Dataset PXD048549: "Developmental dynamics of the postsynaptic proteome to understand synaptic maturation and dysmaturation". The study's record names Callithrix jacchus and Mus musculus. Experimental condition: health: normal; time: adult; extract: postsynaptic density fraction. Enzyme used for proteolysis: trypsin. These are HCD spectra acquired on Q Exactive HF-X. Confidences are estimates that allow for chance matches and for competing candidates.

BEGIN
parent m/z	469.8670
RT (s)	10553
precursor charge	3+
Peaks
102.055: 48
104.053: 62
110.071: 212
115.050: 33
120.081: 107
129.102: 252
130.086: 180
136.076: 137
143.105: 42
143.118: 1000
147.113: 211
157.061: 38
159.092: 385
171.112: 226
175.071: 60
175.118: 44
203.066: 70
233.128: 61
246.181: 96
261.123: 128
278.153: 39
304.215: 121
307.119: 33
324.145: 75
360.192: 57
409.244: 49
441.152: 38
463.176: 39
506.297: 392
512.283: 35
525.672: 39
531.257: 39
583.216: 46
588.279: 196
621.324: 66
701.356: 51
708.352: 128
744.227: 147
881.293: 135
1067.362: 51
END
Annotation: immonium M (104.05), immonium H (110.07), y1-H2O (129.10), y1-NH3 (130.09), a2 (143.12), y1 (147.11), immonium W (159.09), b2 (171.11), y2-NH3 (261.12), y2 (278.15), int WH (324.15), y7++ (441.15), y8-NH3++ (525.67), y5 (583.22), y6 (744.23), y7 (881.29), y8 (1067.36)
Best hit: AVGIWHC[Carboxymethyl]GSC[Carboxymethyl]MK
Match confidence: 99%
Modifications: carboxymethylation on C7 and carboxymethylation on C10 | Chemical formula: C59H90N16O18S3 | Precursor error: +0.8 ppm | Cleavages seen: 7 of 11 | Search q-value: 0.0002 | Measured neutral mass: 1406.579 Da